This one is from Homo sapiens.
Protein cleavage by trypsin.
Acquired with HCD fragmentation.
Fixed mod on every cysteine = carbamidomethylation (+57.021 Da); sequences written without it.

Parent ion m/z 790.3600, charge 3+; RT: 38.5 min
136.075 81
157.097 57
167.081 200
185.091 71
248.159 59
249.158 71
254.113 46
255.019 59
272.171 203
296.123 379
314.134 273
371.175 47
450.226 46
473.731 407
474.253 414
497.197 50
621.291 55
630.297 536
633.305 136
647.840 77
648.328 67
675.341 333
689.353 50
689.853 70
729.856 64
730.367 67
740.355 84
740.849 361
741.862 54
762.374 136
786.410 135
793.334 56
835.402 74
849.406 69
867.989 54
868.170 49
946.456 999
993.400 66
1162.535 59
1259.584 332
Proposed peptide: YLAEDSNMSVPSEPSSPQSSTR - 0.90
PTMs: none
Theoretical neutral mass: 2368.0489 Da
Error: +3.9 ppm
Bond coverage: 8 of 21
Species: Homo sapiens
Order taken from the database: Y1-N7, M8-V10, S12-E13, P17-Q18, S19-R22
Annotation:
ion	m/z
Imm-Y	136.08
internal PS-CO	157.10
internal PS-H2O	167.08
internal PS	185.09
a2+	249.16
internal PSE-H2O	296.12
internal PSE	314.13
y4+	450.23
y9++	473.73
y12-H2O++	621.29
y12++	630.30
y6+	675.34
y7+	762.37
b7+	793.33
y8+	849.41
y9+	946.46
b9-H2O+	993.40
y11+	1162.54
y12+	1259.58